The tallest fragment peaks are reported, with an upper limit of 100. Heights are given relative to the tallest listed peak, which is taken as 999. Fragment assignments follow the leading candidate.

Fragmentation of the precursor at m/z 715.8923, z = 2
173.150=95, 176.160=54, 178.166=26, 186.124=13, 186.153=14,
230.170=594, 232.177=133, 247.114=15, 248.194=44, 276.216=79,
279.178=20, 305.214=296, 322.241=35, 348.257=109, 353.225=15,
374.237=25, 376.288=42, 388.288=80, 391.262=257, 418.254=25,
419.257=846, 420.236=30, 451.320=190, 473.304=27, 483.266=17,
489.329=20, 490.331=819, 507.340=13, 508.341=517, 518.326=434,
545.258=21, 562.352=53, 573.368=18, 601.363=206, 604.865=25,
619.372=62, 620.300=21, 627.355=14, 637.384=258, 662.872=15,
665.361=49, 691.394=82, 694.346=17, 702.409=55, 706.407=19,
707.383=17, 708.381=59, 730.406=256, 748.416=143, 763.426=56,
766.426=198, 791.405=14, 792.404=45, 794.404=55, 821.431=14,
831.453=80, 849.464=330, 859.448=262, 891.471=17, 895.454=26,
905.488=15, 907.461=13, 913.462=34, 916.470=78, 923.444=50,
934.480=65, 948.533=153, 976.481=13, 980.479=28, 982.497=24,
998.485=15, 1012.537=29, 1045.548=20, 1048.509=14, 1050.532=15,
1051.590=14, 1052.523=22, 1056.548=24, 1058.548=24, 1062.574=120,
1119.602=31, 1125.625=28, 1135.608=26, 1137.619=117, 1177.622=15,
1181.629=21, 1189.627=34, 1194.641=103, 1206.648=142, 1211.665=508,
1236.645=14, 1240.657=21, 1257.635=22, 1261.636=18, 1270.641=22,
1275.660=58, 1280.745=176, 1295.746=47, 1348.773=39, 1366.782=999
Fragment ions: 451.320 [y1]; 508.341 [y2]; 637.384 [y3]; 766.426 [y4]; 913.462 [y5]; 1012.537 [y6]; 419.257 [b1]; 518.326 [b2]; 665.361 [b3]; 794.404 [b4]; 923.444 [b5]; 619.372 [y3-H2O]; 748.416 [y4-H2O]; 849.464 [y5-CH4SO]; 895.454 [y5-H2O]; 948.533 [y6-CH4SO]; 601.363 [b3-CH4SO]; 730.406 [b4-CH4SO]; 859.448 [b5-CH4SO]; 916.470 [b6-CH4SO]; 391.262 [a1]; 490.331 [a2]; 707.383 [precursor-NH3 2+]; 305.214 [whole tag]
Best hit: (tmtpro)-NVM(ox)EEGK(tmtpro)
Probability: 99%
Competing matches: n/a
Mods: a TMTpro tag on the N-terminus, oxidation on M3 and a TMTpro tag on K7
Molecular formula: C48[13C]14H105N11[15N]4O20S
Monoisotopic mass: 1429.7732 Da
Precursor mass error: -2.2 ppm
Intensity explained: 53%
Backbone bonds with an ion: 6 of 6
Source protein: Coatomer subunit beta' (COPB2, P35606)
Order taken from the database: none

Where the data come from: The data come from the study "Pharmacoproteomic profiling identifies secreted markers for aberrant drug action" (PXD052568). Derived from Homo sapiens. Recorded for this sample: strain: HepaRG. Proteins were cut into peptides with trypsin.